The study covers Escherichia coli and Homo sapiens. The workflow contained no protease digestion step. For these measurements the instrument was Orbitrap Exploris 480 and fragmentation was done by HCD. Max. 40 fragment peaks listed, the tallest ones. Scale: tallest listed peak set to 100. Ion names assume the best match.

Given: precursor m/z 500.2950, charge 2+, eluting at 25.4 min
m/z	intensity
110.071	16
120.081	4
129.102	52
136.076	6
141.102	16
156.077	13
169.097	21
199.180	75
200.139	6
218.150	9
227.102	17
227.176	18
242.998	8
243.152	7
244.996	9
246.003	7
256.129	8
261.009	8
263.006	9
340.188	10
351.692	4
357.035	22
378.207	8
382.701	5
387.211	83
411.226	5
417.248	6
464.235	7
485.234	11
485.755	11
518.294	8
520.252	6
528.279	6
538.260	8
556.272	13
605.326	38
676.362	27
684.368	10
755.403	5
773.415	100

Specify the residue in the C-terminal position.
Alanine, i.e. A.

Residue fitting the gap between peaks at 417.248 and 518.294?
With a residue mass of 101.048, threonine (T) matches the gap of 101.046.

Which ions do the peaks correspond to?
218.150 = y2 +KA | 417.248 = y5 +GAA | 518.294 = y6 +T | 605.326 = y7 +S | 676.362 = y8 +A | 773.415 = y9 +P | 387.211 = y9(2+) | 227.176 = b2 +II | 200.139 = y2-H2O | 755.403 = y9-H2O | 378.207 = y9-H2O(2+) | 199.180 = a2 | 141.102 = int PA-CO | 169.097 = int PA | 256.129 = int PAS | 485.234 = int PASTGA

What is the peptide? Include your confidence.
IIPASTGAAKA
Certainty: 99%
Other candidates: none found

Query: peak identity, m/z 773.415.
Identity of m/z 773.415: y9 - the last 9 residues (PASTGAAKA), charge 1+.